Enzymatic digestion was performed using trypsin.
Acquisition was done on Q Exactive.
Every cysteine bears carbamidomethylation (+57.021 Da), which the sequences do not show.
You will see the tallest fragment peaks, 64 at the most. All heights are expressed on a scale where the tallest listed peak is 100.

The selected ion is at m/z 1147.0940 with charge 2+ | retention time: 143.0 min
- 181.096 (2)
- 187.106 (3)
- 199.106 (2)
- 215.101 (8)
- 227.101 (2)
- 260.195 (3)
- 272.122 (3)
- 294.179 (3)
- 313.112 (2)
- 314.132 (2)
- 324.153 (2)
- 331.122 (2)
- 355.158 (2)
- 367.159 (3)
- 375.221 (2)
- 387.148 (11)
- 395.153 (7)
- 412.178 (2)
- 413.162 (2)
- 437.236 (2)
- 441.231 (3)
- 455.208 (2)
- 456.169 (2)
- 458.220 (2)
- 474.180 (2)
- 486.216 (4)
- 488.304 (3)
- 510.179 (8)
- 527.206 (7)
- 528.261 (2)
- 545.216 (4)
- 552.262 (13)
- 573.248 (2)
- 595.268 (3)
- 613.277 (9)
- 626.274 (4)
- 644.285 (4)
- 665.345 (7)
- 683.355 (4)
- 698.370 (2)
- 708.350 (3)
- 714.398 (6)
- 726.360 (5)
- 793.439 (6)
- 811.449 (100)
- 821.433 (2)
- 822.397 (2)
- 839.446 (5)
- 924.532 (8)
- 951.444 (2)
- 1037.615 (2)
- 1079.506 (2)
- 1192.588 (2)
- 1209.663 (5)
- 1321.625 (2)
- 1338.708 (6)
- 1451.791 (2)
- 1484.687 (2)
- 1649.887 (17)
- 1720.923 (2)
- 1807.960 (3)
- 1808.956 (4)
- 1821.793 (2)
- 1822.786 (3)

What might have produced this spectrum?
GDVDVSAPTIEGDIIPPELDIK
Estimated confidence: 99%

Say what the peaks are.
811.45  y7
1649.89  y15
552.26  internal PPELD
387.15  b4
613.28  internal PTIEGD
215.10  internal DV
924.53  y8
665.35  internal PPELDI
793.44  y7-H2O
714.40  y6
1338.71  y12
1209.66  y11
486.22  b5
626.27  b7-H2O
644.29  b7
1808.96  y17 isotope
272.12  b3
441.23  internal PTIE
488.30  y4
1807.96  y17
187.11  internal VS
260.20  y2
199.11  internal PT
375.22  y3
458.22  a5
1037.62  y9
455.21  internal PELD
227.10  internal PE
573.25  b6
181.10  internal PT-H2O
437.24  internal IPPE
324.15  internal PPE
1720.92  y16
1451.79  y13

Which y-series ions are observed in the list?
y2, y3, y4, y6, y7, y8, y9, y11, y12, y13, y15, y16 and y17.

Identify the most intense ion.
m/z 811.449 is assigned as y7, that is, the last 7 residues (PPELDIK), charge 1+.

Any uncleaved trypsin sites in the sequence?
None.